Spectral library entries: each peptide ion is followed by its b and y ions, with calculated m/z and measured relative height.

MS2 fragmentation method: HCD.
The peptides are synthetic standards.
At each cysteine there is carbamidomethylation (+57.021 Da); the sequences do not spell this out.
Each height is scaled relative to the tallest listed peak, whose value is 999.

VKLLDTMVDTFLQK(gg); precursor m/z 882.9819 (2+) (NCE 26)
1) 1537.793 180 y12
2) 1504.808 390 b13
3) 1424.709 180 y11
4) 1376.749 440 b12
5) 1311.625 240 y10
6) 1263.665 310 b11
7) 1196.598 230 y9
8) 1116.597 190 b10
9) 1095.550 130 y8
10) 1015.549 220 b9
11) 964.510 180 y7
12) 900.522 300 b8
13) 865.441 440 y6
14) 833.448 80 y13²⁺
15) 801.454 250 b7
16) 750.414 200 y5
17) 649.367 120 y4
18) 569.366 240 b5
19) 502.298 350 y3
20) 454.339 100 b4
21) 389.214 430 y2
22) 261.156 999 y1
23) 228.171 240 b2

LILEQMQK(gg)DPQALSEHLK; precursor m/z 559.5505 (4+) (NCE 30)
1) 1213.625 60 b9
2) 1137.590 80 y10
3) 1022.563 430 y9
4) 948.468 200 y15²⁺
5) 925.510 90 y8
6) 883.946 150 y14²⁺
7) 819.917 350 y13²⁺
8) 797.452 789 y7
9) 755.390 100 b12²⁺
10) 754.397 180 y12²⁺
11) 726.414 549 y6
12) 719.872 40 b11²⁺
13) 690.367 250 y11²⁺
14) 670.342 220 y16³⁺
15) 613.330 849 y5
16) 597.361 60 b5
17) 589.633 40 y14³⁺
18) 569.299 110 y10²⁺
19) 526.298 90 y4
20) 511.785 999 y9²⁺
21) 469.302 40 b4
22) 399.229 40 y7²⁺
23) 397.256 110 y3
24) 363.711 100 y6²⁺
25) 340.259 60 b3
26) 307.169 30 y5²⁺
27) 260.197 80 y2
28) 227.175 719 b2
29) 147.113 100 y1

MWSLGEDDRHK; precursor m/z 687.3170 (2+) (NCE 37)
1) 1242.586 70 y10
2) 1090.462 20 b9
3) 1056.507 999 y9
4) 969.475 320 y8
5) 856.391 779 y7
6) 799.369 120 y6
7) 704.307 30 b6
8) 670.327 190 y5
9) 621.797 50 y10²⁺
10) 555.300 490 y4
11) 528.757 80 y9²⁺
12) 485.241 30 y8²⁺
13) 440.273 370 y3
14) 428.699 70 y7²⁺
15) 405.159 270 b3
16) 318.127 549 b2
17) 284.172 140 y2
18) 147.113 90 y1

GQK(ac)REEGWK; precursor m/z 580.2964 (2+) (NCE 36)
1) 1013.480 500 b8
2) 974.505 230 y7
3) 827.401 999 b7
4) 804.400 100 y6
5) 770.379 579 b6
6) 648.299 50 y5
7) 641.337 170 b5
8) 551.786 40 y8²⁺
9) 519.256 100 y4
10) 512.294 170 b4
11) 507.244 60 b8²⁺
12) 487.756 80 y7²⁺
13) 414.204 30 b7²⁺
14) 390.214 280 y3
15) 385.693 10 b6²⁺
16) 356.193 90 b3
17) 333.192 220 y2
18) 186.087 150 b2
19) 147.113 849 y1

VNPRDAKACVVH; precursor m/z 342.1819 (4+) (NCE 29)
1) 585.281 270 y5
2) 576.801 60 y10²⁺
3) 556.287 20 b10²⁺
4) 514.244 200 y4
5) 506.753 40 b9²⁺
6) 450.224 60 y8²⁺
7) 426.738 10 b8²⁺
8) 422.884 310 y11³⁺
9) 392.710 230 y7²⁺
10) 384.870 779 y10³⁺
11) 357.192 70 y6²⁺
12) 354.214 110 y3
13) 352.519 10 y9³⁺
14) 311.171 70 b3
15) 293.144 40 y5²⁺
16) 257.626 30 y4²⁺
17) 255.145 270 y2
18) 214.119 70 b2
19) 156.077 999 y1

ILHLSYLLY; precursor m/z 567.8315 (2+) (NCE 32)
1) 953.582 140 b8
2) 840.498 999 b7
3) 727.414 889 b6
4) 564.350 210 b5
5) 477.318 200 b4
6) 364.234 380 b3
7) 295.165 300 y2
8) 227.175 30 b2
9) 182.081 969 y1